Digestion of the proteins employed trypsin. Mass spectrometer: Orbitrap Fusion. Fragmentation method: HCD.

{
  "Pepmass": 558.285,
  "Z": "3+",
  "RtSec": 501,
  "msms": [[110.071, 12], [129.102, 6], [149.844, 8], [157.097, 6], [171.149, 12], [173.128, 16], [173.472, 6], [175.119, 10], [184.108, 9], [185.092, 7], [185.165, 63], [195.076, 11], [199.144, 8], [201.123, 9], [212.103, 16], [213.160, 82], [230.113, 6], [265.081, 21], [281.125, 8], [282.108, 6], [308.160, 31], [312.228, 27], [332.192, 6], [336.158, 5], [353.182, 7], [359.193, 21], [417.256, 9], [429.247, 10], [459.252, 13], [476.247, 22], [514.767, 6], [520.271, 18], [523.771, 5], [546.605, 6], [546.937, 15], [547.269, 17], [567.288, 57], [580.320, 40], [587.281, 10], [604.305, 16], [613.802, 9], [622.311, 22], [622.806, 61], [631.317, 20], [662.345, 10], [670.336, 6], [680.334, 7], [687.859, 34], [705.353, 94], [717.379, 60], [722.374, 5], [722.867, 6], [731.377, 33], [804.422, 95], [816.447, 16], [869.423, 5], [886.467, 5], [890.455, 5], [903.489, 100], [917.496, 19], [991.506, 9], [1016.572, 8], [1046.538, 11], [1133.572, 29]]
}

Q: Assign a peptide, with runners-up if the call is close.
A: NPSLQSETVHYK(+114.04)R (near certain, 99%)

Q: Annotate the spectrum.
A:
175.12: y1
417.26: y2
580.32: y3
717.38: y4
359.19: y4²⁺
816.45: y5
917.50: y6
459.25: y6²⁺
1046.54: y7
523.77: y7²⁺
1133.57: y8
567.29: y8²⁺
631.32: y9²⁺
687.86: y10²⁺
731.38: y11²⁺
520.27: y12³⁺
212.10: b2
547.27: b10²⁺
514.77: y7-H2O²⁺
622.31: y9-H2O²⁺
622.81: y9-NH3²⁺
722.37: y11-H2O²⁺
722.87: y11-NH3²⁺
195.08: b2-NH3
281.13: b3-H2O
282.11: b3-NH3
184.11: a2
157.10: int(PS-CO)
173.13: int(SL-CO)
185.09: int(PS)
201.12: int(SL)
110.07: immonium H